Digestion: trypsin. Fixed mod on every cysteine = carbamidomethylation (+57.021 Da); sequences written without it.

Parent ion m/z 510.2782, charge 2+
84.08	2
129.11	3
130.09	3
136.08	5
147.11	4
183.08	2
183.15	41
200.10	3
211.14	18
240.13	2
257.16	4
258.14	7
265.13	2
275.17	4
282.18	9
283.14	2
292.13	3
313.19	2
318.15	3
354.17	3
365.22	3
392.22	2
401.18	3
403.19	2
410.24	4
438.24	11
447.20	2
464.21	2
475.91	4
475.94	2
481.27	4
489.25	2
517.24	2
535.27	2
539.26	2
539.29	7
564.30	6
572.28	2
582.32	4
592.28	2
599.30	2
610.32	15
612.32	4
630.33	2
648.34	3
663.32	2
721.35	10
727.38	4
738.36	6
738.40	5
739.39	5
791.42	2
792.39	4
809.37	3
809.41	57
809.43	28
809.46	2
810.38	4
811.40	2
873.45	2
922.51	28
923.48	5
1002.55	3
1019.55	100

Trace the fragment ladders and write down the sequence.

The precursor m/z of 510.2782 at charge 2+ translates to a neutral mass of 1018.542 Da.

We read the y series from the C-terminus, starting from water plus a proton (19.018):
y1 147.11: +128.09 = K
y2 275.17: +128.06 = Q
y3 438.24: +163.07 = Y
y4 539.29: +101.05 = T
y5 610.32: +71.03 = A
y6 738.36: +128.04 = Q
y7 809.41: +71.05 = A
y8 922.51: +113.10 = L/I
Last y ion to MH+: 97.04 = P

b series, reading in from the N-terminus, initial value a proton (1.007):
b2 211.14: +210.13 = possibly L/I + P
b3 282.18: +71.04 = A
b4 410.24: +128.06 = Q
b5 481.27: +71.03 = A
b6 582.32: +101.05 = T
b8 873.45: +291.13 = possibly Q + Y
Step from the final b ion to the whole peptide (MH+ - H2O): 128.09 = K

Record: peptide PLAQATYQK, matched; mass 1018.545 Da, calculated. The steps do not tell L from I, so the letters chosen there are not shown by the ladders.

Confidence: secure, 99%
Fragment annotation: y1 147.11, y2 275.17, y3 438.24, y4 539.29, y5 610.32, y6 738.36, y7 809.41, y8 922.51, b2 211.14, b3 282.18, b4 410.24, b5 481.27, b6 582.32, b8 873.45, y2-H2O 257.16, y2-NH3 258.14, y6-NH3 721.35, y7-NH3 792.39, b6-H2O 564.30, b7-H2O 727.38, a2 183.15, precursor 1019.55, internal AQ 200.10, immonium Y 136.08